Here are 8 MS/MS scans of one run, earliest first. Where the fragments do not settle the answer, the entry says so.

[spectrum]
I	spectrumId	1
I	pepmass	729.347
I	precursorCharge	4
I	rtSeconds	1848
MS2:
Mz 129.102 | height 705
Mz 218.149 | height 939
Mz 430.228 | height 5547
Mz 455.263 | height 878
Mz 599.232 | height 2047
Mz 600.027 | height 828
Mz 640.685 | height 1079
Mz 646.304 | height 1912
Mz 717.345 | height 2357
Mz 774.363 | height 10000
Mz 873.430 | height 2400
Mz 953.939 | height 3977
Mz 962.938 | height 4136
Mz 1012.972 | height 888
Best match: KAAAMPTEESEAKPAEEGDVVGASEPDAK 60%
Precursor neutral mass: 2913.359 Da
Peak annotations:
- 218.149: y2 +AK
- 430.228: y4 +PD
- 646.304: y6 +SE
- 717.345: y7 +A
- 774.363: y8 +G
- 873.430: y9 +V
- 129.102: y1-H2O
- 962.938: b19-H2O^2
- 599.232: int. PAEEGD

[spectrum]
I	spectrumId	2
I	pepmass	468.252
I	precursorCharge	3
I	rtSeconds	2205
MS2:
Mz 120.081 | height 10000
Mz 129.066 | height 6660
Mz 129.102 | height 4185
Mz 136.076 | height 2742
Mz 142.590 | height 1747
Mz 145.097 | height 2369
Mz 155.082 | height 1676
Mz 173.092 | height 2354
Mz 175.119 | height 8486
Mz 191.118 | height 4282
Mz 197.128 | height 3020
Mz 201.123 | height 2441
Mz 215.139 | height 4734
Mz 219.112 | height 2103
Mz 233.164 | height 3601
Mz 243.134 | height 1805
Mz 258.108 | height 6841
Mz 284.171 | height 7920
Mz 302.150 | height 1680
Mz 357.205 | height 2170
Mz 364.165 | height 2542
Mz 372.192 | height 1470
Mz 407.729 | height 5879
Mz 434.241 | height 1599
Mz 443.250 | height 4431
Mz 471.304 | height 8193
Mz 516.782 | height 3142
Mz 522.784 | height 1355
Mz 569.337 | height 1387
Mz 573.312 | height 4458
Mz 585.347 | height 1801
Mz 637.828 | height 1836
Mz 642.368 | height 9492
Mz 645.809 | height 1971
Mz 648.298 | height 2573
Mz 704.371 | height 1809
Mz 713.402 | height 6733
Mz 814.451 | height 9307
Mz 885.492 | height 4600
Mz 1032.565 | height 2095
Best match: GAEIFATAGNPAKR 99%
Modifications: none
Theoretical neutral mass: 1401.7365 Da
Matched intensity: 70%
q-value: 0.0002
Precursor neutral mass: 1401.734 Da
Peak annotations:
- 175.119: y1 +R
- 471.304: y4 +PAK
- 585.347: y5 +N
- 642.368: y6 +G
- 713.402: y7 +A
- 357.205: y7^2
- 814.451: y8 +T
- 407.729: y8^2
- 885.492: y9 +A
- 443.250: y9^2
- 1032.565: y10 +F
- 516.782: y10^2
- 129.066: b2 +GA
- 258.108: b3 +E
- 434.241: y9-H2O^2
- 145.097: int. AT-CO
- 155.082: int. AT-H2O
- 173.092: int. AT
- 191.118: int. FA-CO
- 215.139: int. EI-CO
- 219.112: int. FA
- 243.134: int. EI
- 120.081: imm F

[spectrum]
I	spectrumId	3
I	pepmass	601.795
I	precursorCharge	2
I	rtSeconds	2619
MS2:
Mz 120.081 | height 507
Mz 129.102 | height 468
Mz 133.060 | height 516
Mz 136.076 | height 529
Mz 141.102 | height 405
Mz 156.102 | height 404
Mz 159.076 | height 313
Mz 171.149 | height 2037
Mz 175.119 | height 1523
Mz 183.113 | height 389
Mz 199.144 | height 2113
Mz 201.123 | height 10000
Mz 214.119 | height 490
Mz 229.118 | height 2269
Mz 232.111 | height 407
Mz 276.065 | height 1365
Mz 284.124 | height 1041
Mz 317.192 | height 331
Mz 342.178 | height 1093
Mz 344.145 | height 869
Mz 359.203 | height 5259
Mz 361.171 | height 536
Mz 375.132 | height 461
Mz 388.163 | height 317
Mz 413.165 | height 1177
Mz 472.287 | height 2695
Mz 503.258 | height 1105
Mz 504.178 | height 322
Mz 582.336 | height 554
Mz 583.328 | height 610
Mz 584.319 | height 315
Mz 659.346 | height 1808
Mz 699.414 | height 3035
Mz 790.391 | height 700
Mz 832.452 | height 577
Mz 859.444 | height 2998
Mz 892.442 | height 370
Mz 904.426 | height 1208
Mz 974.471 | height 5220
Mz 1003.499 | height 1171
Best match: DIDC(cam)VQLPSR 99%
Modifications: carbamidomethylation on C4
Theoretical neutral mass: 1201.5761 Da
Matched intensity: 66%
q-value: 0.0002
Precursor neutral mass: 1201.575 Da
Peak annotations:
- 175.119: y1 +R
- 359.203: y3 +PS
- 472.287: y4 +L
- 699.414: y6 +VQ
- 859.444: y7 +C(cam)
- 974.471: y8 +D
- 229.118: b2 +DI
- 344.145: b3 +D
- 504.178: b4 +C(cam)
- 342.178: y3-NH3
- 582.336: y5-H2O
- 201.123: a2
- 276.065: int. DC(cam)
- 375.132: int. DC(cam)V
- 388.163: int. C(cam)VQ

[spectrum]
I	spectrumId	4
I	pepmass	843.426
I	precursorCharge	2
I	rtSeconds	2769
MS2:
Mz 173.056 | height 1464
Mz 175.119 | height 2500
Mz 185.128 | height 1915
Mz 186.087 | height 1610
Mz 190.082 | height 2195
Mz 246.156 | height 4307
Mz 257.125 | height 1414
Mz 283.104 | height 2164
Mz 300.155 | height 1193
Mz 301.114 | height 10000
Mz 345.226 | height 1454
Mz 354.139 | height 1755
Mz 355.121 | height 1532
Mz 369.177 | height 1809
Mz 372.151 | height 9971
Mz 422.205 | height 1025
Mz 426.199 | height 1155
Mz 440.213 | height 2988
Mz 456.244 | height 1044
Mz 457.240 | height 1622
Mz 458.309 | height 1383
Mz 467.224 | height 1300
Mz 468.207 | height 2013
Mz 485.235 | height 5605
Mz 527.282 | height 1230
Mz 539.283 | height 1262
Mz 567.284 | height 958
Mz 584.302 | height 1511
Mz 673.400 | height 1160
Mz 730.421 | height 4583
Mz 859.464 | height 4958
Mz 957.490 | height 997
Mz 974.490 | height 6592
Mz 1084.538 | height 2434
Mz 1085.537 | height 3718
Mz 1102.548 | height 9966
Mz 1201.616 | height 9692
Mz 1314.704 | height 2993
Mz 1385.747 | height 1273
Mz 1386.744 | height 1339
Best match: DGQALVQDEGSQLVAR 99%
Modifications: none
Theoretical neutral mass: 1684.8380 Da
Matched intensity: 84%
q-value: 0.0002
Precursor neutral mass: 1684.837 Da
Peak annotations:
- 175.119: y1 +R
- 246.156: y2 +A
- 345.226: y3 +V
- 458.309: y4 +L
- 673.400: y6 +SQ
- 730.421: y7 +G
- 859.464: y8 +E
- 974.490: y9 +D
- 1102.548: y10 +Q
- 1201.616: y11 +V
- 1314.704: y12 +L
- 1385.747: y13 +A
- 173.056: b2 +DG
- 301.114: b3 +Q
- 372.151: b4 +A
- 485.235: b5 +L
- 584.302: b6 +V
- 1084.538: y10-H2O
- 283.104: b3-H2O
- 354.139: b4-H2O
- 355.121: b4-NH3
- 467.224: b5-H2O
- 468.207: b5-NH3
- 457.240: a5
- 185.128: int. AL
- 186.087: int. GQ
- 257.125: int. GQA
- 456.244: int. LVQD
- 1386.744: y13 isotope

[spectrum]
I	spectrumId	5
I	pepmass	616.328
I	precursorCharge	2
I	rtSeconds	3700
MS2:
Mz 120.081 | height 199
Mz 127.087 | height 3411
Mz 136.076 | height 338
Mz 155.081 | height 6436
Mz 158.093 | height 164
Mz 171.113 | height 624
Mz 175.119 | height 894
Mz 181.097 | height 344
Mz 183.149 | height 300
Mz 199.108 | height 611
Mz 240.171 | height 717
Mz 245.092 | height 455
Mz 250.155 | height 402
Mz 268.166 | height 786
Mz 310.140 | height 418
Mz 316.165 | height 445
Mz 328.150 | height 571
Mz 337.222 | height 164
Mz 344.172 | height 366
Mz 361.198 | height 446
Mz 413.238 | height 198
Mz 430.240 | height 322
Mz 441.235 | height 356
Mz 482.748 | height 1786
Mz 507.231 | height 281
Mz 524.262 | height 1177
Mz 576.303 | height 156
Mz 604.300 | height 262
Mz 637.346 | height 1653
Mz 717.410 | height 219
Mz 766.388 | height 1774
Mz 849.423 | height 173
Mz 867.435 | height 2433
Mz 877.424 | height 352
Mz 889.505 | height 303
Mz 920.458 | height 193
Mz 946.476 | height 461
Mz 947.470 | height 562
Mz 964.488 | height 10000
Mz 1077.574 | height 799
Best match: GPLPTEIYWR 99%
Modifications: none
Theoretical neutral mass: 1230.6397 Da
Matched intensity: 92%
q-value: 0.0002
Precursor neutral mass: 1230.641 Da
Peak annotations:
- 175.119: y1 +R
- 361.198: y2 +W
- 524.262: y3 +Y
- 637.346: y4 +I
- 766.388: y5 +E
- 867.435: y6 +T
- 964.488: y7 +P
- 482.748: y7^2
- 1077.574: y8 +L
- 155.081: b2 +GP
- 268.166: b3 +L
- 158.093: y1-NH3
- 344.172: y2-NH3
- 507.231: y3-NH3
- 849.423: y6-H2O
- 946.476: y7-H2O
- 947.470: y7-NH3
- 250.155: b3-H2O
- 127.087: a2
- 240.171: a3
- 171.113: int. PT-CO
- 181.097: int. PT-H2O
- 199.108: int. PT
- 310.140: int. PTE-H2O
- 328.150: int. PTE
- 441.235: int. LPTE
- 604.300: int. PTEIY
- 136.076: imm Y

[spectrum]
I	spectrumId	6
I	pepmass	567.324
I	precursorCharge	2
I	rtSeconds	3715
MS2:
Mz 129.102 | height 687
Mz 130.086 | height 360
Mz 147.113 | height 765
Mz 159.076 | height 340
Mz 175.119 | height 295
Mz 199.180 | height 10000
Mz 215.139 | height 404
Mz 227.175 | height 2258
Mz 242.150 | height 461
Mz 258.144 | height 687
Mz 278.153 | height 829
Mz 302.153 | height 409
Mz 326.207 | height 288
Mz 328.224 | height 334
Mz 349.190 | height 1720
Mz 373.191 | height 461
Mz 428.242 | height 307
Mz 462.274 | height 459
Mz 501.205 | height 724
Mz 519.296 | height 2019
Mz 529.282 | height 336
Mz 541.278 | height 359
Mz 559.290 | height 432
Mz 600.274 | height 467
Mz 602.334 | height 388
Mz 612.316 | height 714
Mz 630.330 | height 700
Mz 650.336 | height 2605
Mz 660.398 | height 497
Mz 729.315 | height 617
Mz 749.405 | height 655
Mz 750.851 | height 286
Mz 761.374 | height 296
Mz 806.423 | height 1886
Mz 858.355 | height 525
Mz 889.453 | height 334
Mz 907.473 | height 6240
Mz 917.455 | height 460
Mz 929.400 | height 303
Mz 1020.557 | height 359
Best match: LITGVMGLAMK 99%
Modifications: none
Theoretical neutral mass: 1132.6348 Da
Matched intensity: 80%
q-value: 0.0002
Precursor neutral mass: 1132.633 Da
Peak annotations:
- 147.113: y1 +K
- 278.153: y2 +M
- 349.190: y3 +A
- 462.274: y4 +L
- 519.296: y5 +G
- 650.336: y6 +M
- 749.405: y7 +V
- 806.423: y8 +G
- 907.473: y9 +T
- 1020.557: y10 +I
- 227.175: b2 +LI
- 328.224: b3 +T
- 129.102: y1-H2O
- 130.086: y1-NH3
- 199.180: a2
- 159.076: int. TG
- 215.139: int. IT
- 242.150: int. GLA
- 258.144: int. TGV
- 302.153: int. MGL
- 373.191: int. MGLA
Probable co-eluting peptide: NRDDVEEALESVVVK (3+), giving b4 501.205, b5 600.274, y6 660.398, b6 729.315, b7 858.355, b8 929.400

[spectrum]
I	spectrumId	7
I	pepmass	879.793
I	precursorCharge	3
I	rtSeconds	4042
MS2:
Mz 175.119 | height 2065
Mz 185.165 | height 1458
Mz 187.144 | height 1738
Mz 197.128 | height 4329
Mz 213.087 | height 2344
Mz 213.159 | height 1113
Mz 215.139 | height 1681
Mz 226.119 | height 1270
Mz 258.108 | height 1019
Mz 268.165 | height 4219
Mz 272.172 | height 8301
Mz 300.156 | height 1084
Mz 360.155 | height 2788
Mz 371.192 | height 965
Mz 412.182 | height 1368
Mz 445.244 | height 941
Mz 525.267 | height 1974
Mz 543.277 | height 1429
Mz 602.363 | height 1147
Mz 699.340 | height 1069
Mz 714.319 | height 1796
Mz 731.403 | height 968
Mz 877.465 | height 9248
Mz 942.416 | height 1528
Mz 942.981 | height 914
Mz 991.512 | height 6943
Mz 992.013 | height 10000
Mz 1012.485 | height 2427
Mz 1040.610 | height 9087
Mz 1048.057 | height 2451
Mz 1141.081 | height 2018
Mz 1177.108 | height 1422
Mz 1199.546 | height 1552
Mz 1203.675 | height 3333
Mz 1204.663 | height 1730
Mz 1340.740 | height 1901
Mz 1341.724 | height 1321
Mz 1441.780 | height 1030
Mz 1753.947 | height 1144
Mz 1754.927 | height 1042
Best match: LTAAGELPMPQSTHYPLVEAATAIR 99%
Modifications: none
Theoretical neutral mass: 2636.3632 Da
Matched intensity: 75%
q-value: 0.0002
Precursor neutral mass: 2636.357 Da
Peak annotations:
- 175.119: y1 +R
- 602.363: y6
- 731.403: y7 +E
- 1040.610: y10 +PLV
- 1203.675: y11 +Y
- 1340.740: y12 +H
- 1441.780: y13 +T
- 877.465: y16^2 +PQS
- 942.981: y17^2 +M
- 991.512: y18^2 +P
- 1048.057: y19^2 +L
- 1141.081: y21^2 +GE
- 215.139: b2 +LT
- 543.277: b6
- 197.128: b2-H2O
- 268.165: b3-H2O
- 525.267: b6-H2O
- 187.144: a2
- 185.165: int. LV-CO
- 213.159: int. LV
- 226.119: int. PQ
- 258.108: int. AGE
- 300.156: int. GEL
- 371.192: int. AGEL
- 714.319: int. PQSTHY
- 992.013: y18^2 isotope
- 1204.663: y11 isotope
- 1341.724: y12 isotope

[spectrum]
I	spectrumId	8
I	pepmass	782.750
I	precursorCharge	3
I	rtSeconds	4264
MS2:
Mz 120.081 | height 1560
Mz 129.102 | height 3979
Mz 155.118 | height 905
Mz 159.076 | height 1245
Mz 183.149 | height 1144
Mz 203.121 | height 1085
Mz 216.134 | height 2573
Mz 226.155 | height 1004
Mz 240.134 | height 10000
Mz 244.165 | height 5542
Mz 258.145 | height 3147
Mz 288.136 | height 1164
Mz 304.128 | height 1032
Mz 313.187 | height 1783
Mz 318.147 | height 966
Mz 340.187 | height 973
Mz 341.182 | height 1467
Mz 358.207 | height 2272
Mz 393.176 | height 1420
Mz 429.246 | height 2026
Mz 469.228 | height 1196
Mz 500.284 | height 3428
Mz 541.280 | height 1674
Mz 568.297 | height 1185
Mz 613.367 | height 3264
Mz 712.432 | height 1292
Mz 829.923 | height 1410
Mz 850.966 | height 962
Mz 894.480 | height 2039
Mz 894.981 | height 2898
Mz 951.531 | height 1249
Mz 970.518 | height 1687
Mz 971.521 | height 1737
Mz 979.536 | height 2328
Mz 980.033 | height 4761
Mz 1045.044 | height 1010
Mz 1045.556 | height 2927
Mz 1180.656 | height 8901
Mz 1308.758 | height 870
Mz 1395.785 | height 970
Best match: GTVMGLSSFASKPIEEVIAANPK 99%
Modifications: none
Theoretical neutral mass: 2345.2301 Da
Matched intensity: 88%
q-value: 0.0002
Precursor neutral mass: 2345.228 Da
Peak annotations:
- 244.165: y2 +PK
- 358.207: y3 +N
- 429.246: y4 +A
- 500.284: y5 +A
- 613.367: y6 +I
- 712.432: y7 +V
- 970.518: y9 +EE
- 1180.656: y11 +PI
- 1308.758: y12 +K
- 1395.785: y13 +S
- 850.966: y16^2 +SFA
- 894.480: y17^2 +S
- 979.536: y19^2 +GL
- 1045.044: y20^2 +M
- 159.076: b2 +GT
- 258.145: b3 +V
- 129.102: y1-H2O
- 226.155: y2-H2O
- 341.182: y3-NH3
- 240.134: b3-H2O
- 541.280: b6-H2O
- 216.134: int. SK
- 288.136: int. VMG
- 313.187: int. SKP
- 340.187: int. PIE
- 393.176: int. SSFA
- 469.228: int. PIEE
- 568.297: int. PIEEV
- 120.081: imm F
- 894.981: y17^2 isotope
- 971.521: y9 isotope
- 980.033: y19^2 isotope

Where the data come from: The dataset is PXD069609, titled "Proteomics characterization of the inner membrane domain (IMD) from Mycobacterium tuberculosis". Sampled organism(s): Mycobacterium tuberculosis TBR27. Sample conditions: material: inner membrane domain fraction; medium: Middlebrook 7H9 with OADC. Proteins were cut into peptides with trypsin. Spectra from Q Exactive.